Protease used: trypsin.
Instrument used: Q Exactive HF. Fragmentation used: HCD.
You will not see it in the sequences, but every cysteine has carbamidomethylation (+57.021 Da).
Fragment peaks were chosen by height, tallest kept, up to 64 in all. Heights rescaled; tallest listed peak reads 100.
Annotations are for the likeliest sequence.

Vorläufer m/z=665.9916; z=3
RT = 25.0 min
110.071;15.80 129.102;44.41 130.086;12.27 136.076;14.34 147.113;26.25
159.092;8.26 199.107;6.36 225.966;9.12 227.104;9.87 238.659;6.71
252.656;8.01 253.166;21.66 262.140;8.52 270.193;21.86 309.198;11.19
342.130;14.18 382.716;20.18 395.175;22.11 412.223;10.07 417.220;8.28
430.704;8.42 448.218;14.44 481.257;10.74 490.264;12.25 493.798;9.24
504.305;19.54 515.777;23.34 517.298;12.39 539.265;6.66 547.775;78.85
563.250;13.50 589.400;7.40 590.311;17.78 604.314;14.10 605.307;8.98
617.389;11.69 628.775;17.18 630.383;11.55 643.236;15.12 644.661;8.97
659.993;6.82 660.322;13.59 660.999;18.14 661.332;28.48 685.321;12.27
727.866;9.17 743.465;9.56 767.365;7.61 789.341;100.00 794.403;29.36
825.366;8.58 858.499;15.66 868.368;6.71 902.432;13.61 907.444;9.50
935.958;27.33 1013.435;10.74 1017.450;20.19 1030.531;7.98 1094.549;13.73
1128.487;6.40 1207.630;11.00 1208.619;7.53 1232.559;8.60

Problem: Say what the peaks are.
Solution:
110.071 H immonium
129.102 y1-H2O+
130.086 y1-NH3+
147.113 y1+
159.092 W immonium
199.107 internal PE-CO
227.104 internal PE
252.656 b4++
253.166 b2-NH3+
262.140 y2+
270.193 b2+
309.198 b5++
342.130 internal PED
382.716 b6++
395.175 y6++
448.218 y3+
481.257 b8-H2O++
490.264 b8++
504.305 b4+
539.265 b9-NH3++
547.775 b9++
563.250 y4+
604.314 b10++
617.389 b5+
643.236 internal PEDWD
644.661 prec-CH4SO+++
659.993 prec-H2O+++
660.322 prec-NH3+++
789.341 y6+
902.432 y7+
1017.450 y8+
1094.549 b9+
1128.487 y9-NH3+
1207.630 b10+

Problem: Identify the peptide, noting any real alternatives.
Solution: LRPHLM[+15.9949]SQDIPEDWDK (almost certain, 99%)